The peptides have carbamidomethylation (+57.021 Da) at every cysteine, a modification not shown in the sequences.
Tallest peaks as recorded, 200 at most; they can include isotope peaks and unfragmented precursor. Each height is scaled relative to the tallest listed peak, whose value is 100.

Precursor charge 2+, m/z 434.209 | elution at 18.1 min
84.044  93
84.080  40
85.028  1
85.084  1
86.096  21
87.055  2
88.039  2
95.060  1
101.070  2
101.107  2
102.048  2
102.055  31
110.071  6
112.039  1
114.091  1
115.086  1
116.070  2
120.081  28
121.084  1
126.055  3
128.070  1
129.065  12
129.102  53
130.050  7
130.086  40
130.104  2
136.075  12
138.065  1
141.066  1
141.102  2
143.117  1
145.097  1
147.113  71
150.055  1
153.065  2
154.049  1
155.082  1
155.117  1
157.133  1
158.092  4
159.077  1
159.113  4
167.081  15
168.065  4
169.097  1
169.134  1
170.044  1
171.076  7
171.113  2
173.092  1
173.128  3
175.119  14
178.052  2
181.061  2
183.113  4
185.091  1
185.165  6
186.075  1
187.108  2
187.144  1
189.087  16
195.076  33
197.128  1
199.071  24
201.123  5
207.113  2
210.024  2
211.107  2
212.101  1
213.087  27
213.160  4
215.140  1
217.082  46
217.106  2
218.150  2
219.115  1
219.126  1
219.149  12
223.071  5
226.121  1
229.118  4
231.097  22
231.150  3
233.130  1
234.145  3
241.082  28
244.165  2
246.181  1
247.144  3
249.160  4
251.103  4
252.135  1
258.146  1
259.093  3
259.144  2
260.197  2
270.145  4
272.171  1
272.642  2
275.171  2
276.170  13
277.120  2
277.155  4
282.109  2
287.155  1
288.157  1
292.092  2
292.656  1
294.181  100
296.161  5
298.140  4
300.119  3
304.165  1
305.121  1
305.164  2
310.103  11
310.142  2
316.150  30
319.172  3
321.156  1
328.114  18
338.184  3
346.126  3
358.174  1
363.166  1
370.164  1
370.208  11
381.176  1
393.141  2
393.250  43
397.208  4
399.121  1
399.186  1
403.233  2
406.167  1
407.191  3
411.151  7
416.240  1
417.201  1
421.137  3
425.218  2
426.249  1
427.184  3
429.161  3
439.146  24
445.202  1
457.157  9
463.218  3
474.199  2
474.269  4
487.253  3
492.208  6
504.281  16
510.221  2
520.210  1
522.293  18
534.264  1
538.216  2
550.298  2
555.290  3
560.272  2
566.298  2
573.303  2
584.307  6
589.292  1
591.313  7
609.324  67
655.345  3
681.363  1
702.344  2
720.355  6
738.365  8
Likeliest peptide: EESEVFK (near certain)
PTMs: none
Chemical formula: C38H58N8O15
Theoretical neutral mass: 866.4022 Da
Explained intensity: 67%
Bond coverage: 6 of 6
Protein: GrpE protein homolog (KIW84_053944, A0A9D4WU13)
Protein positions: 233-239
Organism: Pisum sativum
Measured neutral mass: 866.403 Da
Order taken from the database: none
Peaks accounted for: 84.044 [immonium E-H2O], 84.080 [immonium K-NH3], 85.084 [immonium K-NH3 M+1], 101.107 [immonium K], 102.055 [a1], 120.081 [immonium F], 121.084 [immonium F M+1], 129.102 [y1-H2O], 130.086 [y1-NH3], 130.104 [y1-H2O M+1], 147.113 [y1], 189.087 [internal-ES-CO], 199.071 [internal-ES-H2O], 201.123 [internal-EV-CO], 211.107 [internal-EV-H2O], 217.082 [internal-ES], 219.149 [internal-VF-CO], 229.118 [internal-EV], 231.097 [a2], 241.082 [b2-H2O], 247.144 [internal-VF], 259.093 [b2], 276.170 [y2-H2O], 277.155 [y2-NH3], 294.181 [y2], 296.161 [y5-H2O^2], 298.140 [internal-SEV-H2O], 305.164 [y5^2], 316.150 [internal-SEV], 328.114 [b3-H2O], 346.126 [b3], 393.250 [y3], 457.157 [b4-H2O], 463.218 [internal-SEVF], 504.281 [y4-H2O], 522.293 [y4], 591.313 [y5-H2O], 609.324 [y5], 720.355 [y6-H2O], 738.365 [y6]

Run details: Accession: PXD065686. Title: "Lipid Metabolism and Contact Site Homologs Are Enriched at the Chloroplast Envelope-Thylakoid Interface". The sample analysed here came from Lathyrus oleraceus. The peptides result from digestion with trypsin. Tandem mass spectra were obtained on Orbitrap Eclipse.